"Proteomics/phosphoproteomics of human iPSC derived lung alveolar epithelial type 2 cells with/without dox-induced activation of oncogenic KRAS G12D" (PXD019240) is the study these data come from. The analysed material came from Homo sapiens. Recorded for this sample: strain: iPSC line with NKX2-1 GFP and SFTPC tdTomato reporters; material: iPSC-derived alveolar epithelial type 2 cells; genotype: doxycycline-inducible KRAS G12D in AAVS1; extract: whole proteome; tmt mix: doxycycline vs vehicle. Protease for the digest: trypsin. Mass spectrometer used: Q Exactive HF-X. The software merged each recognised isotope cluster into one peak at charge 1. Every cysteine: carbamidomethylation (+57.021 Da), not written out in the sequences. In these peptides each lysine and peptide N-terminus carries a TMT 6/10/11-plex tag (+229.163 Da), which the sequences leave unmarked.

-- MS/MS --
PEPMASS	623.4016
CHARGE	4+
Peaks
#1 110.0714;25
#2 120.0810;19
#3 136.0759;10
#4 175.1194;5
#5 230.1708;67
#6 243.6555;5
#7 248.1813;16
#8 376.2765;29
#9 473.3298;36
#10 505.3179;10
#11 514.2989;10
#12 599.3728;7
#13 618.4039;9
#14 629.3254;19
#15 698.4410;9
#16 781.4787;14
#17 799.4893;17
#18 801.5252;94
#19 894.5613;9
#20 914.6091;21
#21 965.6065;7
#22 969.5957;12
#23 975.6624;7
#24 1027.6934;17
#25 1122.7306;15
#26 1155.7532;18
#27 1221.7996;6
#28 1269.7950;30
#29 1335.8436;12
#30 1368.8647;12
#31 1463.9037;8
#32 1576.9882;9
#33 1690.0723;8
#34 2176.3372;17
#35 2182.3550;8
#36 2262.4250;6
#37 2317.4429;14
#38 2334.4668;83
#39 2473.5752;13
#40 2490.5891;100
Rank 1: VKDILQNVFKLEK
Confidence in the match: 99%
Mods: only the fixed ones | Chemical formula: C105[13C]16H204N22[15N]4O28 | Matched intensity: 59% | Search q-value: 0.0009 | Precursor neutral mass: 2489.577 Da
Explained peaks: 120.0810: imm. F, 230.1708: cleaved tag, 376.2765: y1, 505.3179: y2, 618.4039: y3, 801.5252: b3, 914.6091: b4, 975.6624: y4, 1027.6934: b5, 1122.7306: y5, 1155.7532: b6, 1221.7996: y6, 1269.7950: b7, 1335.8436: y7, 1368.8647: b8, 1463.9037: y8, 1576.9882: y9, 1690.0723: y10, 2490.5891: precursor